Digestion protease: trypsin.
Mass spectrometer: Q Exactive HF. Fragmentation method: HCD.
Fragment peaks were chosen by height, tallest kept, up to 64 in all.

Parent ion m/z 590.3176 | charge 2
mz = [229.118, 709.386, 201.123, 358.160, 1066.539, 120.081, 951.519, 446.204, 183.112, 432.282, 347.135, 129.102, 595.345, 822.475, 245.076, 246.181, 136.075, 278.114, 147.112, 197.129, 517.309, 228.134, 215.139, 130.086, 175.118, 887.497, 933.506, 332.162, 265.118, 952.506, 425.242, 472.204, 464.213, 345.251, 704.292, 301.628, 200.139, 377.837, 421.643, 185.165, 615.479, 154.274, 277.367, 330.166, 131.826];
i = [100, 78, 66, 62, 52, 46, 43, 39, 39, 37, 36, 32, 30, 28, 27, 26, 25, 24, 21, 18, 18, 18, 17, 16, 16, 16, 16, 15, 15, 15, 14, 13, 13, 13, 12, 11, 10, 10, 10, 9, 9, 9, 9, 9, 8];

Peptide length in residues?
Peptide length = 10 residues.

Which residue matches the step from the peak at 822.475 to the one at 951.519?
The gap comes to 129.044. The residue that fits is glutamate (E), residue mass 129.043.

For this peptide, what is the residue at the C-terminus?
Lysine (K)

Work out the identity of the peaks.
147.11	y1
246.18	y2
345.25	y3
432.28	y4
595.35	y5
709.39	y6
822.48	y7
951.52	y8
1066.54	y9
229.12	b2
358.16	b3
129.10	y1-H2O
130.09	y1-NH3
933.51	y8-H2O
201.12	a2
330.17	a3
200.14	internal IN-CO
228.13	internal IN
245.08	internal DE
278.11	internal NY
464.21	internal NYSV
472.20	internal DEIN
136.08	immonium Y

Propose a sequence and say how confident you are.
LDEINYSVVK - 99%

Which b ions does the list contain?
b2 and b3.

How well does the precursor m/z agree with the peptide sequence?
+2.0 ppm, based on a calculated m/z of 590.3164.